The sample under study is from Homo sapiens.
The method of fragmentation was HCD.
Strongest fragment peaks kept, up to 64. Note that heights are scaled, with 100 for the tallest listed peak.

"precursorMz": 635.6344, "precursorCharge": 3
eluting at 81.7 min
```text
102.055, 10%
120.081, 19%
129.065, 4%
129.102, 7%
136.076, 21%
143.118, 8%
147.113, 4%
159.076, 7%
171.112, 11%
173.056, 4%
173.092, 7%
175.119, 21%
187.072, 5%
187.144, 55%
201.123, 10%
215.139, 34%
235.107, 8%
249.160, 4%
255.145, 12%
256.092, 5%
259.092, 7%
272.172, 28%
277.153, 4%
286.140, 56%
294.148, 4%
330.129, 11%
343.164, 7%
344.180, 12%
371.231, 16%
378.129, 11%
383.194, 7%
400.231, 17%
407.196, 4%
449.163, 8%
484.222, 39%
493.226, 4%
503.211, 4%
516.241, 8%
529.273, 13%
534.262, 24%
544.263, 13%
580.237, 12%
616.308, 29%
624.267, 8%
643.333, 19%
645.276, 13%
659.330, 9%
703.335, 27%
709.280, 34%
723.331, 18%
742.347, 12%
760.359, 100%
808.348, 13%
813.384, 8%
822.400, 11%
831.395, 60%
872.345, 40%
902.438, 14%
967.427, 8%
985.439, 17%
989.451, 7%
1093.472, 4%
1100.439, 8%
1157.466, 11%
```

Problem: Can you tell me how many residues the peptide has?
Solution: 19 residues in total.

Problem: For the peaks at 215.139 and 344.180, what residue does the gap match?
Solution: The residue matching the gap of 129.041 is glutamate (E), residue mass 129.043.

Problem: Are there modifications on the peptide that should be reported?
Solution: The answer is no.

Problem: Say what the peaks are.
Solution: 175.119: y1 +R; 272.172: y2 +P; 400.231: y3 +Q; 529.273: y4 +E; 616.308: y5 +S; 703.335: y6 +S; 760.359: y7 +G; 831.395: y8 +A; 902.438: y9 +A; 989.451: y10 +S; 215.139: b2 +TL; 344.180: b3 +E; 544.263: b5 +EA; 643.333: b6 +V; 255.145: y2-NH3; 343.164: y6-H2O++; 742.347: y7-H2O; 813.384: y8-H2O; 407.196: y8-H2O++; 985.439: b10-H2O; 187.144: a2; 129.065: internal-AG; 143.118: internal-AV-CO; 159.076: internal-SA; 171.112: internal-AV; 173.056: internal-GD; 259.092: internal-EE; 330.129: internal-EEA; 102.055: immonium E

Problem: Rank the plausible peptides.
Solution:
* TLEEAVGDTSAAGSSEQPR - 99%

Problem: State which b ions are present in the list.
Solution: b2, b3, b5 and b6.

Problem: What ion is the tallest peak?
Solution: m/z 760.359 is due to y7, that is, the last 7 residues (GSSEQPR), charge 1+.